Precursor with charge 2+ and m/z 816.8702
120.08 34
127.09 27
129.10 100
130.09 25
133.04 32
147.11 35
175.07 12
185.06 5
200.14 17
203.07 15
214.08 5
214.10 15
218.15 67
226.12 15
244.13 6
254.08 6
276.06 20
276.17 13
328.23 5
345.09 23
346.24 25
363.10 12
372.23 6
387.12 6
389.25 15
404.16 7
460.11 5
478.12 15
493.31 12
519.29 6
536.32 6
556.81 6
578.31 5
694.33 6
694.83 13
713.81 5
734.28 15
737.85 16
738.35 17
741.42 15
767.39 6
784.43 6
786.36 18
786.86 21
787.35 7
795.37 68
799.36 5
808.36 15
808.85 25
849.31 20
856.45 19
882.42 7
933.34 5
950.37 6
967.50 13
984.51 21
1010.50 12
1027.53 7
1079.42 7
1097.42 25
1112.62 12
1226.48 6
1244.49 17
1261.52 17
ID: DSC(cam)DKQDTFFK(carb)AK
How sure: strong
Chemical formula: C69H105N19O25S; Calculated monoisotopic mass: 1631.7250 Da; Precursor mass error: +0.5 ppm; Share of listed intensity explained: 58%; Bonds covered: 11 of 12; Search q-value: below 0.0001; Source protein: Vitellogenin domain-containing protein (DPMN_192633, A0A9D4BFA6); Protein positions: 36-48; Species: Dreissena polymorpha; Stretches of unproven order: D1-S2
Peak annotations: F immonium at 120.08; y1-H2O at 129.10; y1-NH3 at 130.09; C(cam) immonium at 133.04; y1 at 147.11; a2 at 175.07; b2-H2O at 185.06; y2-H2O at 200.14; b2 at 203.07; y2 at 218.15; internal DK at 244.13; internal C(cam)D at 276.06; b3-H2O at 345.09; b3 at 363.10; y3-NH3 at 372.23; y3 at 389.25; internal C(cam)DK at 404.16; b4-H2O at 460.11; b4 at 478.12; y4-NH3 at 519.29; y4 at 536.32; y9^2+ at 578.31; b6 at 734.28; y6 at 784.43; precursor-NH3^2+ at 808.36; b7 at 849.31; b8-NH3 at 933.34; b8 at 950.37; y8-NH3 at 1010.50; y8 at 1027.53; b9-H2O at 1079.42; b9 at 1097.42; b10-H2O at 1226.48; b10 at 1244.49

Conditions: The sample material stems from Dreissena polymorpha. The digest was prepared with trypsin. Instrument of acquisition: Q Exactive HF.